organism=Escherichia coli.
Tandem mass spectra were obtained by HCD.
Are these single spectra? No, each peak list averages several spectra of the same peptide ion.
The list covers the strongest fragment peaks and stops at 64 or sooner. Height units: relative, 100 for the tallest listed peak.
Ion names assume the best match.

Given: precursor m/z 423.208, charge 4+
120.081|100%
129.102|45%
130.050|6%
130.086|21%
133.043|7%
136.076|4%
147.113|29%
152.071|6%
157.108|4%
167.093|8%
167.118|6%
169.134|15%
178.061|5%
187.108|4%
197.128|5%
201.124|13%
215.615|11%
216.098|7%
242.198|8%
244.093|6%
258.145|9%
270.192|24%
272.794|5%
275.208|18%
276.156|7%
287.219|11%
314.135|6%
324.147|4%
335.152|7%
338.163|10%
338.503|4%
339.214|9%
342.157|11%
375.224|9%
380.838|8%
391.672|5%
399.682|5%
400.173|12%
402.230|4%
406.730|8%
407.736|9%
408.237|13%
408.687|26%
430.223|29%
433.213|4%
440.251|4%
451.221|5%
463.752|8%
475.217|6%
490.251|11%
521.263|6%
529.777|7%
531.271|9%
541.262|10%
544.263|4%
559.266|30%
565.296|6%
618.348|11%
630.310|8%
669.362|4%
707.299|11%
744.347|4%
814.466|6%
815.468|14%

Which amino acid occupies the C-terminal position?
Lysine, i.e. K.

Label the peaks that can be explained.
y1 +K = 147.113 | y2 +E = 276.156 | y3 +V = 375.224 | y4 +D = 490.251 | y5 +K = 618.348 | b3 +FGH = 342.157 | b7 = 707.299 | y1-18 = 129.102 | y1-17 = 130.086 | y2-18 = 258.145 | b3-18 = 324.147 | Imm-F = 120.081

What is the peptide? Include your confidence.
FGHHGGNHPV(diox)KDVEK
How sure: 99%

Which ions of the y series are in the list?
y1, y2, y3, y4 and y5.